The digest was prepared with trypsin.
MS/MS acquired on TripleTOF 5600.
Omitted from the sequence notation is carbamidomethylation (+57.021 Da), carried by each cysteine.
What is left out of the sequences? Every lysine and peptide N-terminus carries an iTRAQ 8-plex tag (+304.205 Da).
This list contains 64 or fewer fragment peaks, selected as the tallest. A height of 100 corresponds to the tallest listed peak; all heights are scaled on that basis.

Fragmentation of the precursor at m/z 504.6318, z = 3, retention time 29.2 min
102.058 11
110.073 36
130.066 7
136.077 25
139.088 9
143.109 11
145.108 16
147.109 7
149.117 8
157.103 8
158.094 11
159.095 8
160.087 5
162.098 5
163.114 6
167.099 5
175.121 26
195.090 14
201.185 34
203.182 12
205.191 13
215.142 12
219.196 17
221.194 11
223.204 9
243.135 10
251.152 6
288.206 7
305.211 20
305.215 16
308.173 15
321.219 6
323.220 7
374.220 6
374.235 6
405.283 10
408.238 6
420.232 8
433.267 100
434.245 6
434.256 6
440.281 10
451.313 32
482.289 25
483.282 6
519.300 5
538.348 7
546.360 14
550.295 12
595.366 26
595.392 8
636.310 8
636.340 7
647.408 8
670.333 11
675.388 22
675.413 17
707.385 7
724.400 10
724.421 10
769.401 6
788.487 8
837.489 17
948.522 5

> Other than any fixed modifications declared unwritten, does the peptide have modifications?
Negative.

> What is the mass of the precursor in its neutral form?
1510.874 Da, i.e. (m/z − 1.00728) × 3.

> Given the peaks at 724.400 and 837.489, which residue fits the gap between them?
A gap of 113.089 fits leucine or isoleucine (L/I), residue mass 113.084.

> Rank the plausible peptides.
QLELELGHLR 99%

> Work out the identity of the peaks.
* 110.073 = imm H
* 158.094 = y1-NH3
* 175.121 = y1
* 195.090 = internal GH
* 215.142 = internal LE-CO
* 243.135 = internal LE
* 251.152 = internal HL
* 288.206 = y2
* 305.215 = cleaved tag
* 308.173 = internal LGH
* 405.283 = a1
* 408.238 = y3-NH3
* 433.267 = b1
* 482.289 = y4
* 546.360 = b2
* 595.366 = y5
* 647.408 = a3
* 675.388 = b3
* 707.385 = y6-NH3
* 724.400 = y6
* 788.487 = b4
* 837.489 = y7
* 948.522 = y8-H2O

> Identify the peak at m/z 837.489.
Assignment for m/z 837.489: y7, i.e. the last 7 residues (LELGHLR), charge 1+.

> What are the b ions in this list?
b1, b2, b3 and b4.